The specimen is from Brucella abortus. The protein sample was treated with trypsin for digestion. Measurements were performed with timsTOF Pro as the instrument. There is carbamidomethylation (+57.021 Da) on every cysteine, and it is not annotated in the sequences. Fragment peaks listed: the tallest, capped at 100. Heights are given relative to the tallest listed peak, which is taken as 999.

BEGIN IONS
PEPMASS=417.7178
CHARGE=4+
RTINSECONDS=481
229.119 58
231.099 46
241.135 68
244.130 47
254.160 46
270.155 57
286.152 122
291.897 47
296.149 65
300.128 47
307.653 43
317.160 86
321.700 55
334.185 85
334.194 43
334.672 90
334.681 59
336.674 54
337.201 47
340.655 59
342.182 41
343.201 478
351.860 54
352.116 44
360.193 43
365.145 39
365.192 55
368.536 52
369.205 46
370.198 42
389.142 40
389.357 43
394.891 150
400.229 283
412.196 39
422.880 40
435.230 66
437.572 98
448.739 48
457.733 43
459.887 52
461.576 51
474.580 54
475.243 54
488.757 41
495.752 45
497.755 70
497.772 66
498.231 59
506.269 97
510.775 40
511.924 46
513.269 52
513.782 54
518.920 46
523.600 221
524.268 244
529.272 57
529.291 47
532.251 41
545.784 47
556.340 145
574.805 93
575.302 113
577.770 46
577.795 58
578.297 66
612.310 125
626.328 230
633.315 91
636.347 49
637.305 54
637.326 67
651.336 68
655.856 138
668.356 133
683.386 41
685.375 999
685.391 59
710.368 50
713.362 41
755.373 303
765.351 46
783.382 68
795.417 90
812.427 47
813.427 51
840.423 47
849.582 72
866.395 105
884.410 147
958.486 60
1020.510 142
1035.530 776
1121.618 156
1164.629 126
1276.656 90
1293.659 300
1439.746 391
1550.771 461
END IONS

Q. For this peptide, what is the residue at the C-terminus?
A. R, that is, arginine.

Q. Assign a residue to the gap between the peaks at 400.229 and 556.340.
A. Delta = 156.111; match: arginine (R) (residue mass 156.101).

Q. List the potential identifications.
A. VEEEKPRDERPQR, probability 0.99

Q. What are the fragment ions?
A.
400.229  y3
556.340  y4
685.375  y5
351.860  y8³⁺
655.856  y10²⁺
437.572  y10³⁺
1439.746  y11
523.600  y12³⁺
229.119  b2
286.152  y2-NH3
270.155  y4-NH3²⁺
668.356  y5-NH3
334.185  y5-H2O²⁺
334.681  y5-NH3²⁺
783.382  y6-NH3
1035.530  y8-H2O
1164.629  y9-NH3
1293.659  y10-NH3
1550.771  y12-H2O
498.231  internal-PRDE

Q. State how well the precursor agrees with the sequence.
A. Using the theoretical m/z of 417.7170, one obtains an error of +2.0 ppm.

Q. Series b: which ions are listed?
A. b2.

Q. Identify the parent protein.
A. RNA polymerase sigma factor RpoD (rpoD, Q57C32), residues 210 to 222.